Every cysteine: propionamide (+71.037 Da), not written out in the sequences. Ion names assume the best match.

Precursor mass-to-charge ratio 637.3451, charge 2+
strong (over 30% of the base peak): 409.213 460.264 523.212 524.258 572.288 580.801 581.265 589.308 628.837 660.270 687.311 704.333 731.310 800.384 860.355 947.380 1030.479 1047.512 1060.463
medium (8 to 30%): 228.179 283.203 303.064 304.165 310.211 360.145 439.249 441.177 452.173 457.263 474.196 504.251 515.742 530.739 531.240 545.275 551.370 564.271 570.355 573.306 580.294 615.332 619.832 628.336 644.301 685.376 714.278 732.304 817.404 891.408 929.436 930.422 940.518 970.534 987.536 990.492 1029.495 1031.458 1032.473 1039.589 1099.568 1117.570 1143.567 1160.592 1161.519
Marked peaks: 304.17 (y2+ +ER) | 460.26 (y3+ +R) | 589.31 (y4+ +E) | 704.33 (y5+ +D) | 817.40 (y6+ +L) | 409.21 (y6++) | 1047.51 (y8+ +TE) | 524.26 (y8++) | 1160.59 (y9+ +I) | 580.80 (y9++) | 457.26 (b4+) | 570.36 (b5+ +L) | 685.38 (b6+ +D) | 970.53 (b8+ +ER) | 1099.57 (b9+ +E) | 572.29 (y4-NH3+) | 687.31 (y5-NH3+) | 800.38 (y6-NH3+) | 929.44 (y7-NH3+) | 1029.50 (y8-H2O+) | 1030.48 (y8-NH3+) | 515.74 (y8-NH3++) | 1143.57 (y9-NH3+) | 310.21 (b3-H2O+) | 439.25 (b4-H2O+) | 628.34 (precursor-H2O++) | 628.84 (precursor-NH3++)
First choice: IITELDERER
Chance of being right: 99%
Also possible: -
Modifications: none | Molecular formula: C53H92N16O20 | Theoretical neutral mass: 1272.6674 Da | Precursor mass error: +6.5 ppm | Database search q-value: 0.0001 | Protein match: V-type proton ATPase subunit D (ATP6V1D, Q9Y5K8) | Peptide ends: one end was not made by the enzyme

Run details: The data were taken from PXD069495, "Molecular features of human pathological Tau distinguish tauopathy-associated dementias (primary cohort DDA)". The specimen is from Homo sapiens. Conditions of this sample: material: cerebral cortex; clinical group: Alzheimer disease; extract: sarkosyl-insoluble fraction. For digestion, trypsin was used. Instrument of acquisition: timsTOF Pro.